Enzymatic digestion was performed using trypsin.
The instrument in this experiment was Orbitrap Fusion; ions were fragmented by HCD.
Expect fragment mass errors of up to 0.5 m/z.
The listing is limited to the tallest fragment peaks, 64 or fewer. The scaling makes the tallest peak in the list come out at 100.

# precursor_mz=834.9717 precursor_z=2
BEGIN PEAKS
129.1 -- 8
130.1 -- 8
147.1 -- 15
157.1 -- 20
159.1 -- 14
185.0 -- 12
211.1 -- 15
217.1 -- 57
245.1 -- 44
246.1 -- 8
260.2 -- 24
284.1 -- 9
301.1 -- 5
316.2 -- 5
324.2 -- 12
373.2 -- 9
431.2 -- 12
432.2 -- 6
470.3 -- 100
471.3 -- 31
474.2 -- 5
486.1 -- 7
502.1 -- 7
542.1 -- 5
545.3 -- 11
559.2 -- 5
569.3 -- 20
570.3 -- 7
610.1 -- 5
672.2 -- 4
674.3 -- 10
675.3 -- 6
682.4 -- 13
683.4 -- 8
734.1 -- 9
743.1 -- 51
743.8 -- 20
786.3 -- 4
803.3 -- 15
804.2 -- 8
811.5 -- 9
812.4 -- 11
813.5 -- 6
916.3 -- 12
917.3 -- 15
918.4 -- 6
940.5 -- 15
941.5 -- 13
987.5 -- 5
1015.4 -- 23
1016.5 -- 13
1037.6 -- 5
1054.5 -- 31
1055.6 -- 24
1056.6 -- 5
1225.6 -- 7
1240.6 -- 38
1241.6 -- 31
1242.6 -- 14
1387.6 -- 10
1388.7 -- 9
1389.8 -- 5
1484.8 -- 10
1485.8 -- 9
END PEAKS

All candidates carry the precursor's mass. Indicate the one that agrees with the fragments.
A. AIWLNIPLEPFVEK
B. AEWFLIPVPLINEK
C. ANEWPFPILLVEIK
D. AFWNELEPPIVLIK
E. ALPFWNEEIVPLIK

Choose E, ALPFWNEEIVPLIK.

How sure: 99%
Ions assigned:
y1-H2O	129.1
y1	147.1
a2	157.1
immonium W	159.1
b2	185.0
y2	260.2
y3	373.2
y4	470.3
y4 isotope	471.3
y5	569.3
y5 isotope	570.3
y6	682.4
y6 isotope	683.4
y12-H2O++	734.1
y12++	743.1
y7	811.5
y8	940.5
b8	987.5
y9-NH3	1037.6
y9	1054.5
y9 isotope	1055.6
y10	1240.6
y10 isotope	1241.6
y11	1387.6
y11 isotope	1388.7
y12	1484.8
y12 isotope	1485.8